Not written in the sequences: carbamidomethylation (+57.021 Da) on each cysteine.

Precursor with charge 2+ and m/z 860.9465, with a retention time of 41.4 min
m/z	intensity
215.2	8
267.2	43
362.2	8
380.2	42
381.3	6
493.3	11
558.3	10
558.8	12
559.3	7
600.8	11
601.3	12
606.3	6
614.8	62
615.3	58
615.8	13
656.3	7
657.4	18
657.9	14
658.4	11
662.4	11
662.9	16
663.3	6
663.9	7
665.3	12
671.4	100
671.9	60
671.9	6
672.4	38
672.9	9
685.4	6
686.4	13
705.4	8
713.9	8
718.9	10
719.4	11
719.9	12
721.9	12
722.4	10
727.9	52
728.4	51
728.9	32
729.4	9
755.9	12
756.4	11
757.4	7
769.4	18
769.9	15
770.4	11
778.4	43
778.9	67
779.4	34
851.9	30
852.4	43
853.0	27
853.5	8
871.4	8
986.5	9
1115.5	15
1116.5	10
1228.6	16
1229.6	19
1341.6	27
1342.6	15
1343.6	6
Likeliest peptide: WTRELANDELILTF
Confidence: near certain, 99%
Calculated monoisotopic mass: 1719.8832 Da; Intensity explained: 41%; Bond coverage: 9 of 13; Protein: Cellular retinoic acid-binding protein 1 (CRABP1, P29762); Residues: 110-123; Protein's organism: Homo sapiens; Order taken from the database: W1-L5
Ion assignments:
267.2  y2
380.2  y3
493.3  y4
606.3  y5
686.4  b5
757.4  b6
871.4  b7
986.5  b8
1115.5  b9
558.3  b9^2
1228.6  b10
614.8  b10^2
1341.6  b11
671.4  b11^2
727.9  b12^2
778.4  b13^2
362.2  y3-H2O
851.9  precursor-H2O^2
381.3  y3 M+1
1116.5  b9 M+1
1342.6  b11 M+1

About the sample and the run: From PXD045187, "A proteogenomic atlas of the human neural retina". Species sampled: Homo sapiens. The digest was prepared with chymotrypsin. Instrument for these spectra: timsTOF Pro 2. Expect fragment mass errors of up to 0.5 m/z.